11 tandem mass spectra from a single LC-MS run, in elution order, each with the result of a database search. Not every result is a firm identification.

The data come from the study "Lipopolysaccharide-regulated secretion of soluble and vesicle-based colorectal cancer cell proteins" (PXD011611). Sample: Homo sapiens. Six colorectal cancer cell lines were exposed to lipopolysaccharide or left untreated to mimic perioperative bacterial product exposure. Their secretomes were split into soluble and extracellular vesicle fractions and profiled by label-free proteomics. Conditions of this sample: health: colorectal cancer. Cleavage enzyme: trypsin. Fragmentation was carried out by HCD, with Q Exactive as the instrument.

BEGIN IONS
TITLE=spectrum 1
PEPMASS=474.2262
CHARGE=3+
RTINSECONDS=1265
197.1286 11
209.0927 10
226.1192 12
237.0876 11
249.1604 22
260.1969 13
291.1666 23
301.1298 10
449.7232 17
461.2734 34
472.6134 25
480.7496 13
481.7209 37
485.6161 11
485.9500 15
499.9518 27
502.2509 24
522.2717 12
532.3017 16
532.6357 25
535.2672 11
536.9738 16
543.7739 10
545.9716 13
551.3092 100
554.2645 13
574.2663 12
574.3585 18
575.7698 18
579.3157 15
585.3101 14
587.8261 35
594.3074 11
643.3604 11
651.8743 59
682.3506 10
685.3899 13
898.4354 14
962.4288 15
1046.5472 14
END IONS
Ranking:
1. NGVM[+15.9949]PSHFSR[+0.9840]GSK: low, 40%
Fragment ions:
y3 291.17
y6 682.35
y9^2+ 502.25
y10^2+ 575.77
y10-CH4SO^2+ 543.77

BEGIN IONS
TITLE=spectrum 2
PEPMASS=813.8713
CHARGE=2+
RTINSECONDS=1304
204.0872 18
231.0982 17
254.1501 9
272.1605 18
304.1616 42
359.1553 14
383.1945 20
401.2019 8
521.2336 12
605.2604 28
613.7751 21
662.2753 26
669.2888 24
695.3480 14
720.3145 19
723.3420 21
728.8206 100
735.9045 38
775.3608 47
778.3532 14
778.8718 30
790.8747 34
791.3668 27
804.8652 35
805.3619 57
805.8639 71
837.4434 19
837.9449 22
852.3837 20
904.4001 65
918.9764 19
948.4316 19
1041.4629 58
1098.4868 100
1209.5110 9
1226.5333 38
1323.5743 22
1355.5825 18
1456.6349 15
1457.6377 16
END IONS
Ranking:
1. AVTEQGHELS[+27.9949]NEER: fairly high, 85%
Fragment ions:
y2 304.16
y5 662.28
y6 775.36
y7 904.40
y8 1041.46
y8^2+ 521.23
y9 1098.49
y10 1226.53
y10^2+ 613.78
y11 1355.58
y12 1456.63
y12^2+ 728.82
y13^2+ 778.35
b3 272.16
b4 401.20
b7 723.34
b8 852.38
b12 1323.57
y10-NH3 1209.51
y10-NH3^2+ 605.26
y11-H2O^2+ 669.29
y12-NH3^2+ 720.31
b3-H2O 254.15
b4-H2O 383.19
b9-NH3 948.43
a7 695.35
precursor-H2O^2+ 804.87
precursor-NH3^2+ 805.36
internal-TE 231.10
internal-TEQ 359.16
precursor-NH3^2+ isotope 805.86
y12 isotope 1457.64

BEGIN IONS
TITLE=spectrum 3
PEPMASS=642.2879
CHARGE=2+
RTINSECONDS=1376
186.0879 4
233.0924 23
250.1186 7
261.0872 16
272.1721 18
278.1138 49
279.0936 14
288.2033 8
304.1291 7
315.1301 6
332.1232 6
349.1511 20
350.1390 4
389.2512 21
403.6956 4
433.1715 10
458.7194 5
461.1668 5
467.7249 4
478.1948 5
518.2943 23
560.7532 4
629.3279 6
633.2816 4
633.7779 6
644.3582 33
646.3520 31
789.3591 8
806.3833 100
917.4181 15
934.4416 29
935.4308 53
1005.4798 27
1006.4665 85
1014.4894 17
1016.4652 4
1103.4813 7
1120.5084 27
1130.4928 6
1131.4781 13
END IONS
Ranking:
1. YNAQ[+0.9840]C[+57.0215]QETIR: fairly high, 90%
Fragment ions:
y2 288.20
y3 389.25
y4 518.29
y5 646.35
y6 806.38
y6^2+ 403.70
y7 935.43
y8 1006.47
y9 1120.51
y9^2+ 560.75
b2 278.11
b3 349.15
b4 478.19
y5-NH3 629.33
y6-NH3 789.36
y7-H2O 917.42
y9-NH3 1103.48
b2-NH3 261.09
b3-NH3 332.12
b4-NH3 461.17
a2 250.12
precursor-H2O^2+ 633.28
precursor-NH3^2+ 633.78
internal-NA 186.09
internal-NAQ[+0.9840] 315.13

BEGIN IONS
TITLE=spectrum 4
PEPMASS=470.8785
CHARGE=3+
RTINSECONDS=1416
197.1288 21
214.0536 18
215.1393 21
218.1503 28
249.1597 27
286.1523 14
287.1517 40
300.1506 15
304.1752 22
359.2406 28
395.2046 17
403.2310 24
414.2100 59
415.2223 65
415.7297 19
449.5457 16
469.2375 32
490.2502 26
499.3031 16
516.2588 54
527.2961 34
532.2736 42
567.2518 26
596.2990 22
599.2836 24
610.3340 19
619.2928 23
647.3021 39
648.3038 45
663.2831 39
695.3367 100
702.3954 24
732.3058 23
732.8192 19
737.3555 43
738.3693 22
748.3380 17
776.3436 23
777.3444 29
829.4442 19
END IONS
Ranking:
1. FRPDM[+15.9949]EEE[+14.0157]EAK: low, 45%
2. FRPDM[+15.9949]EEEE[+14.0157]AK: low, 40%
Too few site-determining ions to place the modification firmly.
Fragment ions (first sequence):
y2 218.15
y4 490.25
y5 619.29
y6 748.34
b2 304.18
b4 516.26
b5 663.28
b2-NH3 287.15
precursor-CH4SO^3+ 449.55

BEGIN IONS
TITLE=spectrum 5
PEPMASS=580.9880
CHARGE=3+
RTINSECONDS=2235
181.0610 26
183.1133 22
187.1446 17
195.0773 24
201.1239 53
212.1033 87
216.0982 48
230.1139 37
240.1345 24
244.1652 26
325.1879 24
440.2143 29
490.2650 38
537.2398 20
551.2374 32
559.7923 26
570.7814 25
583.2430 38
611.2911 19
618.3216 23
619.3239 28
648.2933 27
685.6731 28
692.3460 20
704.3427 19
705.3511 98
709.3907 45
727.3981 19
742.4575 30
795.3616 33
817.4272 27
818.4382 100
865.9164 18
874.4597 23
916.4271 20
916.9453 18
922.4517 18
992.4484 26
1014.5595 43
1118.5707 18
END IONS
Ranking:
1. EVLEKQPVLSQTE[+14.0157]AR: very low, 35%
Fragment ions:
y4 490.27
y5 618.32
y6 705.35
y7 818.44
y9 1014.56
b6 727.40
b6-H2O 709.39
a2 201.12
internal-QPV 325.19

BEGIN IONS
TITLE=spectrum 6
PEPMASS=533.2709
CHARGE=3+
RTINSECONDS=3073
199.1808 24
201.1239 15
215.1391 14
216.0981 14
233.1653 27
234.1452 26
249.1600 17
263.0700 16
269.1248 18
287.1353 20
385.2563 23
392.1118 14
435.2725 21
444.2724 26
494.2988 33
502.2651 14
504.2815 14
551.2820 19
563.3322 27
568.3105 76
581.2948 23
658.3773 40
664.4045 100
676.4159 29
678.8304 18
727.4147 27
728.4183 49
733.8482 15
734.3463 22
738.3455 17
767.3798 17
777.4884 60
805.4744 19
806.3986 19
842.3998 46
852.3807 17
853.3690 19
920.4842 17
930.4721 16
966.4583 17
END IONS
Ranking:
1. LQDFKLDFGN[+0.9840]SQGK: very low, 25%
2. LQDFKLDFGNSQ[+0.9840]GK: very low, 20%
Too few site-determining ions to place the modification firmly.
Fragment ions (first sequence):
y7 738.35
y8 853.37
y9 966.46
y12^2+ 678.83
y6-H2O^2+ 287.14
y13-H2O^2+ 733.85
y13-NH3^2+ 734.35
b6-H2O 727.41

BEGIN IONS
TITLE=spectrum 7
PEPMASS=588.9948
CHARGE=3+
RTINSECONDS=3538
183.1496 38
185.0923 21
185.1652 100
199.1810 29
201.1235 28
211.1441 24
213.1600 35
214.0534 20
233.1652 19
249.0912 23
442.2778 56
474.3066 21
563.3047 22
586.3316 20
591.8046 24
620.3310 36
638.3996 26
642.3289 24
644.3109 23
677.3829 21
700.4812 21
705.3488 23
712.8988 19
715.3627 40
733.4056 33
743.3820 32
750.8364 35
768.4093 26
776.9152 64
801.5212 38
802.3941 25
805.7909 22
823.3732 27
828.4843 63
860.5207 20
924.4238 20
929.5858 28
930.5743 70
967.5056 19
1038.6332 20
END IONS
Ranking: no confident match

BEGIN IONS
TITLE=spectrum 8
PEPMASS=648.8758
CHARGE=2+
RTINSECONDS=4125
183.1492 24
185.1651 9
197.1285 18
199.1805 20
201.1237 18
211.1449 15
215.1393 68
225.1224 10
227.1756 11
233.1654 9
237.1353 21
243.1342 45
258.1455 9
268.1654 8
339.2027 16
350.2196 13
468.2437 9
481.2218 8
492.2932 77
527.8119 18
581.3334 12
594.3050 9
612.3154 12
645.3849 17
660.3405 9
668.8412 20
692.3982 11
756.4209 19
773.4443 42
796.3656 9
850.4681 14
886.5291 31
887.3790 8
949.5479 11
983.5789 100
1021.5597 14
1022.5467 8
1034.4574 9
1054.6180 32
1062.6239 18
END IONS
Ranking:
1. ELAPLQE[+14.0157]LIEK: medium, 80%
Fragment ions:
y5 645.38
y6 773.44
y7 886.53
y8 983.58
y8^2+ 492.29
y9 1054.62
y9^2+ 527.81
b2 243.13
y2-H2O 258.15
y6-NH3 756.42
b2-H2O 225.12
a2 215.14
internal-PL-CO 183.15
internal-LI-CO 199.18
internal-PL 211.14
internal-LI 227.18
internal-PLQ 339.20

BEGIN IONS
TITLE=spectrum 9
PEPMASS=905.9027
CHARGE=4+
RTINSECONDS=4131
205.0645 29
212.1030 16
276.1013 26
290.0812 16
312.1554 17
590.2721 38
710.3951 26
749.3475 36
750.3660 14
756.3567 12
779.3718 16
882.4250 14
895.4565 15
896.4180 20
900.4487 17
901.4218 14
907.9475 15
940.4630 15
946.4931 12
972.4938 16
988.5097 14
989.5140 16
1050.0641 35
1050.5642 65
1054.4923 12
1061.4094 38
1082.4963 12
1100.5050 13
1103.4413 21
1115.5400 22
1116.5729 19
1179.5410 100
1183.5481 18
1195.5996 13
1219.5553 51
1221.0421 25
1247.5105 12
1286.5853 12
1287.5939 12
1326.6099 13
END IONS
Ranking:
1. C[+57.0215]EPPGTTC[+57.0215]TVSGWGTTTSPDVTFPSDLM[+15.9949]C[+57.0215]VDVK as its M+2 isotope: low, 60%
Fragment ions:
y9 1082.50
y10 1179.54
y10^2+ 590.27
y11 1326.61
b2 290.08
b10 1103.44
b12 1247.51
y10-CH4SO 1115.54
internal-PDV 312.16

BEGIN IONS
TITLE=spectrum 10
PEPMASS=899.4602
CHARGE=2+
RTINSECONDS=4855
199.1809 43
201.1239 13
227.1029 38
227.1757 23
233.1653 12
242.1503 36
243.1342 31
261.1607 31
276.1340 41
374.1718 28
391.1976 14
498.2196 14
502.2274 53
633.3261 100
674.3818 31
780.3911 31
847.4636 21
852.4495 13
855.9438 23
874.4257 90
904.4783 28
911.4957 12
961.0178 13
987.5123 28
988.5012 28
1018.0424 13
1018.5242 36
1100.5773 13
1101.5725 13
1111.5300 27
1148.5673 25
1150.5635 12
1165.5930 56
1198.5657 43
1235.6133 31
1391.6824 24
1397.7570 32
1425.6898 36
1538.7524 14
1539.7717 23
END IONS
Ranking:
1. LTGKDVNFE[+14.0157]FPEFQL: very low, 30%
Fragment ions:
y5 633.33
y6 780.39
b9 1018.52
b10 1165.59
b12 1391.68
b13 1538.75
y2-H2O 242.15
y2-NH3 243.13
b10-NH3 1148.57
internal-FPE 374.17
internal-PEFQ 502.23

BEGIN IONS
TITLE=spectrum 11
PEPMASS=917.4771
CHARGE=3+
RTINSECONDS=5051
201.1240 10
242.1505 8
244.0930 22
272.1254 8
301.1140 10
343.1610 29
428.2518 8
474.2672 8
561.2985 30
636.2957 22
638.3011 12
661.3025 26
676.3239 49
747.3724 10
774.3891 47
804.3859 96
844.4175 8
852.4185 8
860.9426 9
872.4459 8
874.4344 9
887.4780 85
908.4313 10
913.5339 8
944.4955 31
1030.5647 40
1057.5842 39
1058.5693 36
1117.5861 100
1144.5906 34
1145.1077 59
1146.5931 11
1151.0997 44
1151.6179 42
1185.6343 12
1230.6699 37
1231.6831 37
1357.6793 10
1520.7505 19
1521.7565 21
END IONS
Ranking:
1. RNDFQLIGIQDGYLSLLQDSGE[+14.0157]VR: fairly high, 85%
Fragment ions:
y4 474.27
y5 561.30
y6 676.32
y7 804.39
y9 1030.56
y10 1117.59
y11 1230.67
b5 661.30
b6 774.39
b7 887.48
b8 944.50
b9 1057.58
b10 1185.63
b12 1357.68
b13 1520.75
b15^2+ 860.94
b15-NH3^2+ 852.42
internal-LS 201.12
internal-QL 242.15
internal-QD 244.09
internal-QDG 301.11
y11 isotope 1231.68
b13 isotope 1521.76